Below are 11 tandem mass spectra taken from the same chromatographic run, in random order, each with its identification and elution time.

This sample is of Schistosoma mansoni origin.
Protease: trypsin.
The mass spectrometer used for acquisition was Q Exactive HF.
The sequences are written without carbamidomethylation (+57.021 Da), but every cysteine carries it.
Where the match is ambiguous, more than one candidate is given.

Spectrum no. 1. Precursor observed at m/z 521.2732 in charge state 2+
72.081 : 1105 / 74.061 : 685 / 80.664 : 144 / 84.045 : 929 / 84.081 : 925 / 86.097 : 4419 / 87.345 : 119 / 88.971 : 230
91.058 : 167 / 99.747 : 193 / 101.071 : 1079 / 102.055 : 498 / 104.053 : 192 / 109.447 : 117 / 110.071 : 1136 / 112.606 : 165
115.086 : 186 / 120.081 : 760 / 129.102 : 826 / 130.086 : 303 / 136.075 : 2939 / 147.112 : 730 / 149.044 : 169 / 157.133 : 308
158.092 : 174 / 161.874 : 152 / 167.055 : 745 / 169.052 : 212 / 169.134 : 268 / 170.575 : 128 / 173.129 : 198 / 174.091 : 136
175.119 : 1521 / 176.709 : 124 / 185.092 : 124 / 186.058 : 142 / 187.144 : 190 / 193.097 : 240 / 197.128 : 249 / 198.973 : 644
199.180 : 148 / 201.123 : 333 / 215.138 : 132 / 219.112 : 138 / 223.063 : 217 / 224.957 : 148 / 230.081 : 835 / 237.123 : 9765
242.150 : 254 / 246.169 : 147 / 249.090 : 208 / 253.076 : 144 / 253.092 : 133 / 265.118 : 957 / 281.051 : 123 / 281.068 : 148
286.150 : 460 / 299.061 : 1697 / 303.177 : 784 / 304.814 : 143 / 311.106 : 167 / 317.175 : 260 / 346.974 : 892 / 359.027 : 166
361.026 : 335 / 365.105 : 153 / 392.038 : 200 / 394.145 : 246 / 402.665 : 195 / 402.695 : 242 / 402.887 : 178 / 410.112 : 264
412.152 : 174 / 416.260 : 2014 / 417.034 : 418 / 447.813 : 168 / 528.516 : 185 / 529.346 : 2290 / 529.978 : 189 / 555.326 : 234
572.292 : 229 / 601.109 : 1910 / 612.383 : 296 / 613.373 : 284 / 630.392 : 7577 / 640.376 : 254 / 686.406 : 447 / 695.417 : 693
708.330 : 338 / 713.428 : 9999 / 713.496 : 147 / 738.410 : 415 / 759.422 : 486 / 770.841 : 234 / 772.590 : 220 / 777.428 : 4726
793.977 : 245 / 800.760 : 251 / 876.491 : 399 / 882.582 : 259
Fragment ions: y1 +R at 175.119, y2 +Q at 303.177, y3 +L at 416.260, y4 +L at 529.346, y5 +T at 630.392, y6 +M[Oxidation] at 777.428, b2 +TY at 265.118, b3 +M[Oxidation] at 412.152, y1-17 at 158.092, y2-17 at 286.150, y5-18 at 612.383, y6-64 at 713.428, y6-18 at 759.422, y7-64 at 876.491, b3-18 at 394.145, a1 at 74.061, a2 at 237.123, TL-28 internal at 187.144, TL-18 internal at 197.128, TL internal at 215.138, LQ internal at 242.150, M[Oxidation]T internal at 249.090, YM[Oxidation] internal at 311.106, imm. Q-17 at 84.045, imm. L/I at 86.097, imm. Q at 101.071, imm. M at 104.053, imm. Y at 136.075
Proposed peptide: TYM[Oxidation]TLLQR
Match probability: 99%
Next best: none found
RT: 38.5 min

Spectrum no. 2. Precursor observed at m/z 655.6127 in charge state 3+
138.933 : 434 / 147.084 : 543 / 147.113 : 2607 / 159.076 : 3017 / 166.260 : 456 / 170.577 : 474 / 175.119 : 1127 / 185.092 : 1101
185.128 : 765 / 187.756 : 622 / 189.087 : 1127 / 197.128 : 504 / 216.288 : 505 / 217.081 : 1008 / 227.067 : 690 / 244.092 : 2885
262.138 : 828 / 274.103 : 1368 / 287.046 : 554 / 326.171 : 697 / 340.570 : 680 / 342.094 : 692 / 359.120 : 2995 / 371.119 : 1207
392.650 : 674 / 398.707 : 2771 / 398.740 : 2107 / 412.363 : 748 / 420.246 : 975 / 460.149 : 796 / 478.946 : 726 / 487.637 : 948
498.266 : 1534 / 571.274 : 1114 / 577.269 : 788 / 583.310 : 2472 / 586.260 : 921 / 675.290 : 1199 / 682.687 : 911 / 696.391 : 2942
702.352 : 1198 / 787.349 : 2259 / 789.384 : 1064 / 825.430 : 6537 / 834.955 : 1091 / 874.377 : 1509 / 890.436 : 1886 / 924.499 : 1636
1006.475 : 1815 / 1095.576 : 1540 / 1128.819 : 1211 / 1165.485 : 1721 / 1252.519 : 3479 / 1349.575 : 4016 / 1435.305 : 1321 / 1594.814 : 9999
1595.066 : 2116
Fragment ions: y1 +K at 147.113, y2 +D at 262.138, y4 +HV at 498.266, y6 +GF at 702.352, y7 +S at 789.384, y8 +T at 890.436, y10 +CD at 1165.485, y11 +S at 1252.519, y12 +P at 1349.575, y12^2 at 675.290, b2 +SA at 159.076, b3 +D at 274.103, DQD internal at 359.120, PSCD internal at 460.149
Proposed peptide: SADQDVPSCDTSGFHVDK
Match probability: 99%
Next best: none found
Likely interfering peptide: TDGNVELYTATK [z=2] - b2 at 217.081, y4 at 420.246, y5 at 583.310, y6 at 696.391, y7 at 825.430, y8 at 924.499
RT: 36.8 min

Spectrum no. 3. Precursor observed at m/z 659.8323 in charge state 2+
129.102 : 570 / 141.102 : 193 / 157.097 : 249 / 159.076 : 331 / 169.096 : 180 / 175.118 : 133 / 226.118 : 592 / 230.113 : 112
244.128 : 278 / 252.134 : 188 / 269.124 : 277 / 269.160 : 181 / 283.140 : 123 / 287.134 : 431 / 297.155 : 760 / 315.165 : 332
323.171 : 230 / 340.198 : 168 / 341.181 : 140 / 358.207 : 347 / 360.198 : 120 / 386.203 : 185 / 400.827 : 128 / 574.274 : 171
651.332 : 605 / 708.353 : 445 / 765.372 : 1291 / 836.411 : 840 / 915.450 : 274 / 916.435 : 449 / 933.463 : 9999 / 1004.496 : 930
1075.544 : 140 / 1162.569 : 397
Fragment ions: y1 +R at 175.118, y3 +AN at 360.198, y6 +PGH at 651.332, y7 +G at 708.353, y8 +G at 765.372, y9 +A at 836.411, y10 +P at 933.463, y11 +A at 1004.496, y12 +A at 1075.544, y13 +S at 1162.569, b2 +GV at 157.097, b3 +S at 244.128, b4 +A at 315.165, b5 +A at 386.203, y10-17 at 916.435, b3-18 at 226.118, b4-18 at 297.155, a2 at 129.102, a5 at 358.207, AP-28 internal at 141.102, SA internal at 159.076, AP internal at 169.096, SAA internal at 230.113, GGPG internal at 269.124, PAGG internal at 283.140
Proposed peptide: GVSAAPAGGPGHANR
Match probability: 99%
Next best: none found
RT: 19.8 min

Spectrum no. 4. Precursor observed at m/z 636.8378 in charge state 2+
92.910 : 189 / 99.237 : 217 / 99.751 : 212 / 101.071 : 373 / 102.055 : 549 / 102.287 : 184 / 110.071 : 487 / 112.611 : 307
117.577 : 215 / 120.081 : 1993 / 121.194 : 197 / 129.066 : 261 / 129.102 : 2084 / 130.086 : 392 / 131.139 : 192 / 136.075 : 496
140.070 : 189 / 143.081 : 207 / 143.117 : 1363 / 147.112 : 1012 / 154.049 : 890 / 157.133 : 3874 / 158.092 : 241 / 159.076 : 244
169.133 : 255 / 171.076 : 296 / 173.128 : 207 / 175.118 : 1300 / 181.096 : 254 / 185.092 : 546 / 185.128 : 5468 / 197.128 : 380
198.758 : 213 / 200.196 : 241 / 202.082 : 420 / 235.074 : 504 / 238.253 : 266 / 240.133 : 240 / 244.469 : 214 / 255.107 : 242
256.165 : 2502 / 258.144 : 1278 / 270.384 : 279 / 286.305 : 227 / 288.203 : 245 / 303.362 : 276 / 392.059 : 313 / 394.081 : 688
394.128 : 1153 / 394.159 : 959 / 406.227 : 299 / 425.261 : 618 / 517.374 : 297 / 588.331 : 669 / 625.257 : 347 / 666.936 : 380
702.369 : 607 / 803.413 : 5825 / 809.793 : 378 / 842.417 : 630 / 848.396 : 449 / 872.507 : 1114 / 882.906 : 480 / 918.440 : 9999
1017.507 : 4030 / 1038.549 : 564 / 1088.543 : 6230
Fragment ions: y1 +R at 175.118, y2 +L at 288.203, y3 +H at 425.261, y5 +NY at 702.369, y6 +T at 803.413, y7 +D at 918.440, y8 +V at 1017.507, y9 +A at 1088.543, b2 +AL at 185.128, b3 +A at 256.165, y1-17 at 158.092, a2 at 157.133, imm. H at 110.071, imm. Y at 136.075
Proposed peptide: ALAVDTNYHLR
Match probability: 99%
Next best: none found
RT: 38.5 min

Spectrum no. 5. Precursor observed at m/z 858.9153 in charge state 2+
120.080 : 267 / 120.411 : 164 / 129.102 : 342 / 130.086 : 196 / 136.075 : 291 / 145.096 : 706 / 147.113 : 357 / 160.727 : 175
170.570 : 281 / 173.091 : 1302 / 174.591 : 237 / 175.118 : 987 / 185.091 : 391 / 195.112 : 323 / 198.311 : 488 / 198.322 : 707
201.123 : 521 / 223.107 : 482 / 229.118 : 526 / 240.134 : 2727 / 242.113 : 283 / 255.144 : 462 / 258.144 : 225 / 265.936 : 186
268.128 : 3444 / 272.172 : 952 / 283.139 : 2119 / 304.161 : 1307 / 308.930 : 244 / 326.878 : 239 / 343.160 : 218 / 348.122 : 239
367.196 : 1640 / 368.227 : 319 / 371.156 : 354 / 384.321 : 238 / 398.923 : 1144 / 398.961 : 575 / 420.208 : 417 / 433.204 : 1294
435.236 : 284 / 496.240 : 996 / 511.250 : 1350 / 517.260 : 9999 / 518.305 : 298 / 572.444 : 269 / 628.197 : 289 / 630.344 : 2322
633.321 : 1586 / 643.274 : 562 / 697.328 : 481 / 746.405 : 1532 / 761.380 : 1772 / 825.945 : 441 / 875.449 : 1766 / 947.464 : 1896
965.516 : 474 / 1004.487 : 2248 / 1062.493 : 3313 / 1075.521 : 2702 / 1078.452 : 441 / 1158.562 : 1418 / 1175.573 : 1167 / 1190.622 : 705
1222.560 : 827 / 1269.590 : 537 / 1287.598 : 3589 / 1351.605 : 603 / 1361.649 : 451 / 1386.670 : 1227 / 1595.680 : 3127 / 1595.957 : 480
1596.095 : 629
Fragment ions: y1 +K at 147.113, y4 +SGE at 420.208, y5 +P at 517.260, y6 +L at 630.344, y7 +M at 761.380, y8 +W at 947.464, y9 +D at 1062.493, y10 +L at 1175.573, b2 +TA at 173.091, y1-18 at 129.102, y1-17 at 130.086, y2-18 at 258.144, b3-18 at 242.113, a2 at 145.096, PGQ internal at 283.139, PSGE internal at 371.156, PGQLD internal at 511.250, PGQLDW internal at 697.328
Proposed peptide: TASPGQLDWMLPSGEK
Match probability: 99%
Next best: none found
RT: 61.8 min

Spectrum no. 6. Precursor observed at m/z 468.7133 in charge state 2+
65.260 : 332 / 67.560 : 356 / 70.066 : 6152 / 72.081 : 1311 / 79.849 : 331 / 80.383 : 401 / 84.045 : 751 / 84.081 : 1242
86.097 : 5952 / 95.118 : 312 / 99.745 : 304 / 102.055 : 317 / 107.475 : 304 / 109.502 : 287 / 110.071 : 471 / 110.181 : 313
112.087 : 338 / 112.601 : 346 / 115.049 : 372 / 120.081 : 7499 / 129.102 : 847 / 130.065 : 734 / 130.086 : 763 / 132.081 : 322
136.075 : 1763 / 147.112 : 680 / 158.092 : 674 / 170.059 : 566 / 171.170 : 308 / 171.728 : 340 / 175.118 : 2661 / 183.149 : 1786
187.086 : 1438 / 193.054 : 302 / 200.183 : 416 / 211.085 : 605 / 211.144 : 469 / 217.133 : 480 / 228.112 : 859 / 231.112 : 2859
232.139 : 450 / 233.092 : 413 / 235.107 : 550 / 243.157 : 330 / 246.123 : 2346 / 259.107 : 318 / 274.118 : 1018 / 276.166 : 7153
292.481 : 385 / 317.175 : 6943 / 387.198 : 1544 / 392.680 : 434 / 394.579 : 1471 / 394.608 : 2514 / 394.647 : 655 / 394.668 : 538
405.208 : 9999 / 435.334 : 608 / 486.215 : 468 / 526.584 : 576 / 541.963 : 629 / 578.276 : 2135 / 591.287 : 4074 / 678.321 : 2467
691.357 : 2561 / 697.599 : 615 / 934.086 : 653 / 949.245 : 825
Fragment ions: y1 +R at 175.118, y2 +T at 276.166, y3 +E at 405.208, y4 +W at 591.287, y5 +S at 678.321, b2 +[Gln->pyro-Glu]-QF at 259.107, y1-17 at 158.092, y3-18 at 387.198, a1 at 84.045, a2 at 231.112, FS internal at 235.107, SW-28 internal at 246.123, SW internal at 274.118, imm. E at 102.055, imm. R-17 at 112.087, imm. F at 120.081
Proposed peptide: [Gln->pyro-Glu]-QFSWETR
Match probability: 99%
Next best: none found
RT: 62.3 min

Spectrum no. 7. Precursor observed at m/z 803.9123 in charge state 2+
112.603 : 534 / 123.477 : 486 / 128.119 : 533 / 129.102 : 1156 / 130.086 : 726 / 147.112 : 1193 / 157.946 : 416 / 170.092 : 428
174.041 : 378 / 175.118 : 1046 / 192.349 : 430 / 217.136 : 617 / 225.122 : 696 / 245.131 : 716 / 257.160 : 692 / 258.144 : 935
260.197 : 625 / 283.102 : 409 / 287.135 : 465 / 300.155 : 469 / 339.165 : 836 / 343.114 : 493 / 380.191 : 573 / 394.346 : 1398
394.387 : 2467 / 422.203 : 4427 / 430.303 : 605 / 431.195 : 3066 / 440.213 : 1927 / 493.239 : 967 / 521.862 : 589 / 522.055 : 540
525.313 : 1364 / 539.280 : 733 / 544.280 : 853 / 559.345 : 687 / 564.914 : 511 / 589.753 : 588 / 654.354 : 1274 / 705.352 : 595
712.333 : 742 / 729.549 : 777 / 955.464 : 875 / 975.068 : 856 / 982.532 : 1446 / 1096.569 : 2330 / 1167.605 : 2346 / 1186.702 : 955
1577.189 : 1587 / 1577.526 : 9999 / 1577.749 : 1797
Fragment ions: y1 +K at 147.112, y4 +HLQ at 525.313, y5 +E at 654.354, y8 +SQI at 982.532, y9 +N at 1096.569, y10 +A at 1167.605, b2 +[Gln->pyro-Glu]-QL at 225.122, b3 +N at 339.165, b4 +T at 440.213, y1-18 at 129.102, y1-17 at 130.086, y2-18 at 257.160, y2-17 at 258.144, b4-18 at 422.203, b5-18 at 493.239, NTA internal at 287.135, IEH internal at 380.191
Proposed peptide: [Gln->pyro-Glu]-QLNTANSQIEHLQK
Match probability: 99%
Next best: none found
RT: 43.5 min

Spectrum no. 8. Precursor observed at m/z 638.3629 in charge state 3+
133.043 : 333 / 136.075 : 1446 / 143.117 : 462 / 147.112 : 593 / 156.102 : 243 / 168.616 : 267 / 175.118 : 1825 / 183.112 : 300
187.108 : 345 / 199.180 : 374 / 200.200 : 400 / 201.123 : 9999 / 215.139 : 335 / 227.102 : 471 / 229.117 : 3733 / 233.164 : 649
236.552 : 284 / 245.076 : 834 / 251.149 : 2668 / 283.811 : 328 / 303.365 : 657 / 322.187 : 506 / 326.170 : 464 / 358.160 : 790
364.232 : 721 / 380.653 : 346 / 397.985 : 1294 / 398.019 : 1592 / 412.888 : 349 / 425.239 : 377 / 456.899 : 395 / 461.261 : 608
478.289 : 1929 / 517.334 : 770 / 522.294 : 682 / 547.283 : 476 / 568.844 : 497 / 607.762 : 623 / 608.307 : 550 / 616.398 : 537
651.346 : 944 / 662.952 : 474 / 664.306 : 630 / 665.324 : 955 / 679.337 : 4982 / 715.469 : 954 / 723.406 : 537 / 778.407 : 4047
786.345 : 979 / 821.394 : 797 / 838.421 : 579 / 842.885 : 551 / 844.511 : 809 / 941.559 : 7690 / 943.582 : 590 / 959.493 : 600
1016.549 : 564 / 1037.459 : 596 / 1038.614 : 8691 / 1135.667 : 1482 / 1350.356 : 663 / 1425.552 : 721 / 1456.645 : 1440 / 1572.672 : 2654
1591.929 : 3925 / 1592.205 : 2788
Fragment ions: y1 +K at 147.112, y5 at 517.334, y6 +V at 616.398, y7 +V at 715.469, y8 +E at 844.511, y9 +P at 941.559, y10 +P at 1038.614, y11 +P at 1135.667, b2 +LH at 251.149, b3 +L at 364.232, b5 +ED at 608.307, b6 +A at 679.337, b7 +V at 778.407, a6 at 651.346, PEV internal at 326.170, LED internal at 358.160, PEVV internal at 425.239, PPEVV internal at 522.294
Proposed peptide: LHLEDAVPPPEVVISGLK
Match probability: 99%
Next best: none found
RT: 66.8 min

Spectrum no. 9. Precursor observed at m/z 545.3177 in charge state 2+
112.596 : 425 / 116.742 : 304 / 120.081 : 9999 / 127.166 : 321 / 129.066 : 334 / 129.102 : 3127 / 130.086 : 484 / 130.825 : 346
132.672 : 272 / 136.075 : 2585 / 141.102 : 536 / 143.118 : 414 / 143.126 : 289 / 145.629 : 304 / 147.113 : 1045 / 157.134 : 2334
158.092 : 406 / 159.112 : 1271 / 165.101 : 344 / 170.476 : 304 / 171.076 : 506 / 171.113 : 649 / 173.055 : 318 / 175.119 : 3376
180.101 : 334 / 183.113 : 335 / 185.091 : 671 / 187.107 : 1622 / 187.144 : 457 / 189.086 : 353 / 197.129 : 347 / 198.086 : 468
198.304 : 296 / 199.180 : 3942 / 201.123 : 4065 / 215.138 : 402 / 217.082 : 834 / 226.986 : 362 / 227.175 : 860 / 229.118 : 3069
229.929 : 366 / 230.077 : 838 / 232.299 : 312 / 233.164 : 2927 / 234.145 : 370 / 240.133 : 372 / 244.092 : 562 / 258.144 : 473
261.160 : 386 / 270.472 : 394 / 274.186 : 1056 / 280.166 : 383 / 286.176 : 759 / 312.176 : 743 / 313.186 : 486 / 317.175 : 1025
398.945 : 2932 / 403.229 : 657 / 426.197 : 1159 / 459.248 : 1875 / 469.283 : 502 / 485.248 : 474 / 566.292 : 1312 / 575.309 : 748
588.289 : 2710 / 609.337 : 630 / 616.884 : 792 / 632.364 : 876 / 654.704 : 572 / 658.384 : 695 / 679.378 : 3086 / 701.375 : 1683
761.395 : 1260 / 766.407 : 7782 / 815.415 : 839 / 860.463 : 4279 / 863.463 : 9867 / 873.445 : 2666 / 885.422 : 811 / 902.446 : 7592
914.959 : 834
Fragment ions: y1 +R at 175.119, y3 +ID at 403.229, y4 +Y at 566.292, y5 +L at 679.378, y6 +S at 766.407, y7 +P at 863.463, b2 +IL at 227.175, y1-17 at 158.092, a2 at 199.180, imm. Y at 136.075
Proposed peptide: ILPSLYIDR
Match probability: 99%
Next best: none found
Likely interfering peptide: IFQDGGISNLEFHR [z=3] - b2 at 261.160, y2 at 312.176, y3 at 459.248, y4 at 588.289, y5 at 701.375, y6 at 815.415, y7 at 902.446
RT: 55.0 min

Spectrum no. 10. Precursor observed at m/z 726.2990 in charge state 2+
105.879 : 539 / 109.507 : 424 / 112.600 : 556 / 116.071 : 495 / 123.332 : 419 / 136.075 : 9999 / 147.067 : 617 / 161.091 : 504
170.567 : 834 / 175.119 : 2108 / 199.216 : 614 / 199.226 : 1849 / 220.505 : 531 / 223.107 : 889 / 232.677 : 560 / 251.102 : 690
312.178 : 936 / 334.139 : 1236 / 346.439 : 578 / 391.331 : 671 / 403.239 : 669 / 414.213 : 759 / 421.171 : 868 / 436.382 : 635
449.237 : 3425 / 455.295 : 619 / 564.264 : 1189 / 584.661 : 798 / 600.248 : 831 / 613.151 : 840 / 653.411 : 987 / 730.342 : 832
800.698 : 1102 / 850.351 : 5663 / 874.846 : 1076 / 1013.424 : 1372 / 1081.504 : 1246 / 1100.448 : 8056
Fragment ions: y1 +R at 175.119, y2 +H at 312.178, y3 +H at 449.237, y4 +D at 564.264, y7 +GND at 850.351, y8 +Y at 1013.424, y9 +S at 1100.448, b3-18 at 334.139, b4-18 at 421.171, a2 at 161.091, YS-28 internal at 223.107, YS internal at 251.102, imm. Y at 136.075
Proposed peptide: STYSYGNDDHHR
Match probability: 99%
Next best: none found
RT: 18.1 min

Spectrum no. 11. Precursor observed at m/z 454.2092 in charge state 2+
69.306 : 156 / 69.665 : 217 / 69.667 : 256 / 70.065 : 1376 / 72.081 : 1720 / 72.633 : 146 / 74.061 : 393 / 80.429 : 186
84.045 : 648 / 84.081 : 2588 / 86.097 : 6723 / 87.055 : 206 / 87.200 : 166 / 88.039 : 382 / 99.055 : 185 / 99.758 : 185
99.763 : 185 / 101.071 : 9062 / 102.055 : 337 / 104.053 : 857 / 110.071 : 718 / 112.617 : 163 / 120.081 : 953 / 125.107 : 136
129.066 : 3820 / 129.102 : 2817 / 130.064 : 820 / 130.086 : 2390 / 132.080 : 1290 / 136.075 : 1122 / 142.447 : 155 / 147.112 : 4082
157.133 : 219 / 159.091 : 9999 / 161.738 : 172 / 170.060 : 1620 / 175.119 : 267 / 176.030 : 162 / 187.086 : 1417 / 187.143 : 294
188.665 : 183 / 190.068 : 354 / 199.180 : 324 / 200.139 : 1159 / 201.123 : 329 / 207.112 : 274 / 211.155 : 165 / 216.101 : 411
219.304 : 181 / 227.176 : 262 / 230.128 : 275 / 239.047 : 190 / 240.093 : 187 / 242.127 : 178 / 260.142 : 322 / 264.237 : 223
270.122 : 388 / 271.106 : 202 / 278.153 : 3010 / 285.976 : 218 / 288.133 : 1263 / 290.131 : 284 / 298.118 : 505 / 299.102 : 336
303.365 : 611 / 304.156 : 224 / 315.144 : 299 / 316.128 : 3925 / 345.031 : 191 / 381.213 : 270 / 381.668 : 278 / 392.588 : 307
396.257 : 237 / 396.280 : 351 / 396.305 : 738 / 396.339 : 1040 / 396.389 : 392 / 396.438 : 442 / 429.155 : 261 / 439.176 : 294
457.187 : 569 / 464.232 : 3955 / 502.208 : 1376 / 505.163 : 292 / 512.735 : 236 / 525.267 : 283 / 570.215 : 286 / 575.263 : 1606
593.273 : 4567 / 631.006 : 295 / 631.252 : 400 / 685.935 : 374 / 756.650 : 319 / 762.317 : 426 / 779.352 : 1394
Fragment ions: y1 +K at 147.112, y2 +M at 278.153, y3 +W at 464.232, y4 +E at 593.273, y5 +W at 779.352, b2 +GA at 129.066, b3 +W at 315.144, y1-18 at 129.102, y1-17 at 130.086, y2-18 at 260.142, y4-18 at 575.263, y4-18^2 at 288.133, y5-17^2 at 381.668, a2 at 101.071, WE-18 internal at 298.118, WE internal at 316.128, WEW internal at 502.208, imm. E-18 at 84.045, imm. K-17 at 84.081, imm. E at 102.055, imm. M at 104.053, imm. W at 159.091
Proposed peptide: GAWEWMK
Match probability: 99%
Next best: none found
RT: 53.6 min